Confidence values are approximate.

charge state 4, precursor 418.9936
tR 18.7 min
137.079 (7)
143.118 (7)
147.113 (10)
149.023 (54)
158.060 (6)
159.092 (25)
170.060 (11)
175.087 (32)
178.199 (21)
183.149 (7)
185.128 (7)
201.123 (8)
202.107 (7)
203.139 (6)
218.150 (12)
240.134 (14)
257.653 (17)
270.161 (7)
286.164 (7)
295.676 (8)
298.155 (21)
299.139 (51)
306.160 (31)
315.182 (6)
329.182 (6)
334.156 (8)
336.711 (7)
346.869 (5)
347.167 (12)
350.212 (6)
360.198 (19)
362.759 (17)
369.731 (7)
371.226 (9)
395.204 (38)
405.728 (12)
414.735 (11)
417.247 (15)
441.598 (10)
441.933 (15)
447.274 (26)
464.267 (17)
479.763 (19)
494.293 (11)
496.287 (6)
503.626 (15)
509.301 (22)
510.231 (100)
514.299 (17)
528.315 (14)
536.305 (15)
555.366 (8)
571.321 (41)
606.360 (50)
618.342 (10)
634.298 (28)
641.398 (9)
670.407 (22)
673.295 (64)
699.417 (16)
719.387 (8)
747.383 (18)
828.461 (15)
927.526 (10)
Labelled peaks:
147.113	y1
159.092	immonium W
201.123	y2-NH3
218.150	y2
257.653	y5++
286.164	y6++
306.160	a2
329.182	y3-NH3
334.156	b2
350.212	y7++
405.728	y8-H2O++
414.735	y8++
417.247	y4
447.274	y13+++
464.267	y9++
509.301	y14+++
514.299	y5
528.315	y10++
571.321	y6
606.360	y12++
618.342	b5
670.407	y13++
699.417	y7
828.461	y8
927.526	y9
Hits:
1. FWKGVKVEKGPAQAK (near certain)
Mods: none
Molecular formula: C79H125N21O19
Monoisotopic mass: 1671.9461 Da
Bonds covered: 12 of 14
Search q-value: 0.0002
Organism: Physcomitrium patens
Observed mass: 1671.945 Da
Stretches of unproven order: G4-V5, A12-Q13

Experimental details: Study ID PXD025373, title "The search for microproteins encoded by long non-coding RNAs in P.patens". The sample was prepared from Physcomitrium patens. Peptidomic mass spectrometry of the moss Physcomitrella patens was used to validate translation of small open reading frames predicted in long non-coding RNAs. Conditions of this sample: material: gametophore; extract: endogenous peptides. Digestion enzyme: none used. The instrument in this experiment was Q Exactive HF; ions were fragmented by HCD.